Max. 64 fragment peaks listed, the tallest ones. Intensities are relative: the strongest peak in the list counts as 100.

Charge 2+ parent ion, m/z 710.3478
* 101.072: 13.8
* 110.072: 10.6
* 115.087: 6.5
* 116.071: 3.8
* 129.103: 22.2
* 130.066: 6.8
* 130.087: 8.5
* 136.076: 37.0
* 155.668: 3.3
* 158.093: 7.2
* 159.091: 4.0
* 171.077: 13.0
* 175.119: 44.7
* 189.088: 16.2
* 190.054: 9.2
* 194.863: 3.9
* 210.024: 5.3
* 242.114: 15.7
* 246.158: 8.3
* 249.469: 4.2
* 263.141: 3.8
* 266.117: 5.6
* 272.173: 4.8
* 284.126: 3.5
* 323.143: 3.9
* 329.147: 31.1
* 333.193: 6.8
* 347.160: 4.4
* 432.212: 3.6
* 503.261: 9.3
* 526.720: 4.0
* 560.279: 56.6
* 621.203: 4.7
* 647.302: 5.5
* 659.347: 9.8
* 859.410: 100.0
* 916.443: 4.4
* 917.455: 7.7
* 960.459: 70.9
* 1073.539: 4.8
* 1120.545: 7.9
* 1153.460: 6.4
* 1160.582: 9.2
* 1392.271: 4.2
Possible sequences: {"STASITPVC(+57.02)VNDR": "near certain"}
Formula: C57H98N18O22S
Error: -0.9 ppm
Backbone bonds with an ion: 7 of 12
Protein: Diacylglycerol kinase (Tb08.5H5.570, Q57UI6)
Protein positions: 428-440
Precursor neutral mass: 1418.681 Da
Residues whose order the peaks leave open: S1-T2, P7-C9, V10-D12
Explained peaks:
| m/z | ion |
|---|---|
| 158.093 | y1-NH3 |
| 171.077 | b2-H2O |
| 175.119 | y1 |
| 189.088 | b2 |
| 242.114 | b3-H2O |
| 329.147 | b4-H2O |
| 347.160 | b4 |
| 503.261 | y4 |
| 859.410 | y7 |
| 917.455 | b9 |
| 960.459 | y8 |
| 1073.539 | y9 |
| 1160.582 | y10 |

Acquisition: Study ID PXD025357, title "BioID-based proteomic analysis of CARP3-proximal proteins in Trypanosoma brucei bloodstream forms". Sample: Trypanosoma brucei. The digest was prepared with trypsin. Spectra were acquired on Q Exactive. Fragment m/z values are singly charged equivalents where a charge could be assigned, and as recorded otherwise.